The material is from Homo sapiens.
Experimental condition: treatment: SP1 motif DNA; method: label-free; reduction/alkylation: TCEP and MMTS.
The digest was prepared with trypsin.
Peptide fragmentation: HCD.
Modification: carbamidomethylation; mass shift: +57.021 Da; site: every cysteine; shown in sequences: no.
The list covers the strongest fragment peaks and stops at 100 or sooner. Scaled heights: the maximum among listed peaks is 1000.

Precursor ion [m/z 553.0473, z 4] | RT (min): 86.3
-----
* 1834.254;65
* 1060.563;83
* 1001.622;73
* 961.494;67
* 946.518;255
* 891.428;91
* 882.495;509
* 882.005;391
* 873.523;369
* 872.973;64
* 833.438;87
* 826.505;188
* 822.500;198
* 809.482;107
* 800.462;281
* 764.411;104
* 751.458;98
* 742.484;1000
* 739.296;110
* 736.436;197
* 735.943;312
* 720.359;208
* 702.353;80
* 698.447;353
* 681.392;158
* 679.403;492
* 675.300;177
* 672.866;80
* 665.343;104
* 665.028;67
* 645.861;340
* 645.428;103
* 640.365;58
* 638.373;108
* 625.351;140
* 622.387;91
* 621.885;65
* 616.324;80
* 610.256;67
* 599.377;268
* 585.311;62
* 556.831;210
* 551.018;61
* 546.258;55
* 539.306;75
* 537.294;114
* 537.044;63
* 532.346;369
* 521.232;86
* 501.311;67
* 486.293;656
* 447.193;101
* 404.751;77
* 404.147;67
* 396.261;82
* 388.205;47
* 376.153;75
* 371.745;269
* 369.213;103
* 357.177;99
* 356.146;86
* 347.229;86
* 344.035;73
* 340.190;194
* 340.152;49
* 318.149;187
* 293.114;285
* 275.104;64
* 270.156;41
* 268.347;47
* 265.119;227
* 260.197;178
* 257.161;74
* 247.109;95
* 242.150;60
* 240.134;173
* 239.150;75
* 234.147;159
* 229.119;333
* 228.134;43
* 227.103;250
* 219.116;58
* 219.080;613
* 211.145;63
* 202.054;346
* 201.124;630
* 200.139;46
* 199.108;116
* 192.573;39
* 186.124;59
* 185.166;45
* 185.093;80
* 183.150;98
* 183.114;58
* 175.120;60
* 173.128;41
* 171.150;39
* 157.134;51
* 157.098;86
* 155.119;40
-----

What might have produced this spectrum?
{"AM[Oxidation]VEYEIDLQKMPLGKLSK": 0.99}

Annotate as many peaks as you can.
b2	219.080
y2	234.147
b3	318.149
y3	347.229
internal DLQ	357.177
y7++	371.745
internal M[Oxidation]VE	376.153
internal QKM	388.205
internal PLGK	396.261
b4	447.193
y9++	501.311
y5	532.346
precursor-CH4SO++++	537.044
precursor-CH4SO++++ iso1	537.294
b5-CH4SO	546.258
y10-NH3++	556.831
b5	610.256
y11++	621.885
y11++ iso1	622.387
y6	645.428
b6-CH4SO	675.300
y12++	679.403
y13++	735.943
b6	739.296
y7	742.484
y14++	800.462
y8	873.523
y15++	882.005
y16++	946.518
y9	1001.622
y18-H2O++	1060.563

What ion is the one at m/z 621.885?
The peak at m/z 621.885 belongs to y11++, i.e. the last 11 residues (LQKMPLGKLSK), charge 2+.